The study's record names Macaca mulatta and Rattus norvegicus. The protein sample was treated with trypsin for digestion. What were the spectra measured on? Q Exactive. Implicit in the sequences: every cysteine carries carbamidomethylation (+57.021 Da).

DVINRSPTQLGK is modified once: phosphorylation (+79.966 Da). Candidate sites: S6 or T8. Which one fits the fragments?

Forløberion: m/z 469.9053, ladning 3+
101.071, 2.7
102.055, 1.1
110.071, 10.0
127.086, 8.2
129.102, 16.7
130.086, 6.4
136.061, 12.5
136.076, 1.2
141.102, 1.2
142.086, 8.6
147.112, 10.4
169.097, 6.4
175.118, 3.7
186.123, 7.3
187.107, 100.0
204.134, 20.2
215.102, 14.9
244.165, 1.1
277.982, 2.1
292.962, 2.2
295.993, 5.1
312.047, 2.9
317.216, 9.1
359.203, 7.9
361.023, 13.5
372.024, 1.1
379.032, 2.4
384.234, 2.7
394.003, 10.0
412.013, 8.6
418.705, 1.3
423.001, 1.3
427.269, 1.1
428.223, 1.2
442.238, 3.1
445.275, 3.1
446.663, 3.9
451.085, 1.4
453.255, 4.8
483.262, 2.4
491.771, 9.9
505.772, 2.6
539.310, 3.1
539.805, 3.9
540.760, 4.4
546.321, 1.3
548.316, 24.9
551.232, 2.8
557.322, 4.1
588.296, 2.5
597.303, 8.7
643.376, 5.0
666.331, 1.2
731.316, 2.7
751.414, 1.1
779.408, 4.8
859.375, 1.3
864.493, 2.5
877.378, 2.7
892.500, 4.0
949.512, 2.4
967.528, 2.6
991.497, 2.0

The peptide is DVINRS[+79.9663]PTQLGK; the site is S6. It is S6, and not T8, that fits y(5) at 546.321 and y(6) at 643.376.

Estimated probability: 0.99
Assigned peaks: y(1) 147.112; y(2) 204.134; y(3) 317.216; y(4) 445.275; y(5) 546.321; y(6) 643.376; y(9)(2+) 540.760; y(10)(2+) 597.303; b(2) 215.102; y(1)-18 129.102; y(1)-17 130.086; y(2)-18 186.123; y(9)-98(2+) 491.771; y(10)-98(2+) 548.316; y(10)-18(2+) 588.296; a(2) 187.107; int. INR 384.234; int. INRS[+79.9663] 551.232; Imm-Q 101.071